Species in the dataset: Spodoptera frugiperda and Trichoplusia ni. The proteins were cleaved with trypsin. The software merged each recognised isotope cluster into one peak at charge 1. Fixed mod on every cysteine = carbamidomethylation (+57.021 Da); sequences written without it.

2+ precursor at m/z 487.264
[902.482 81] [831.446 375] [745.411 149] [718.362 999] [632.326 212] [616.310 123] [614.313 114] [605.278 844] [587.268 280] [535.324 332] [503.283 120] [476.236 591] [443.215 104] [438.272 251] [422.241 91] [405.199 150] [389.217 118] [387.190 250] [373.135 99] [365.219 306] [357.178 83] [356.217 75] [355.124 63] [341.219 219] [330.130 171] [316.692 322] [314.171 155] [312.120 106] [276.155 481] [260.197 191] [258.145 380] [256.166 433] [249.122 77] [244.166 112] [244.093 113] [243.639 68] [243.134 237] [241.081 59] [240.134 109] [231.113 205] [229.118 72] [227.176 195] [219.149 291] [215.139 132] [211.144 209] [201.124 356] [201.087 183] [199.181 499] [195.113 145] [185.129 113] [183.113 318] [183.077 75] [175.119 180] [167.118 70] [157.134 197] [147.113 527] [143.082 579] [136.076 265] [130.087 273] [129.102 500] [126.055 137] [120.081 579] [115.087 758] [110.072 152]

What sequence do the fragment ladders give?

The precursor, m/z 487.264 with charge state 2+, has neutral mass 972.513 Da.

Reading from the C-terminal end, the y series starts at water plus a proton (19.018):
y1 147.113: +128.095 = K
y2 276.155: +129.042 = E
y3 405.199: +129.044 = E
y4 476.236: +71.037 = A
y5 605.278: +129.042 = E
y6 718.362: +113.084 = L/I
y7 831.446: +113.084 = L/I
y8 902.482: +71.036 = A
Final y -> MH+: 71.04 = A

b-ion series, N-terminus onward, starting at 1.007 (a proton):
b2 143.082: +142.075 = possibly A + A
b3 256.166: +113.084 = L/I

The match is the peptide AALLEAEEK. Its calculated mass is 972.513 Da. These steps cannot tell L from I.

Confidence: 0.99
Peaks accounted for: {"a2": 115.09, "y1-H2O": 129.10, "y1-NH3": 130.09, "b2": 143.08, "y1": 147.11, "int AL-CO": 157.13, "int EA-H2O": 183.08, "int AL": 185.13, "int LL-CO": 199.18, "int EA": 201.09, "int LE-CO": 215.14, "int LL": 227.18, "int LE": 243.13, "b3": 256.17, "y2-H2O": 258.15, "y2": 276.16, "int EAE-H2O": 312.12, "int LEA": 314.17, "int EAE": 330.13, "int LLE": 356.22, "y3-H2O": 387.19, "y3": 405.20, "int LEAE": 443.22, "y4": 476.24, "y5-H2O": 587.27, "y5": 605.28, "y6": 718.36, "y7": 831.45, "y8": 902.48}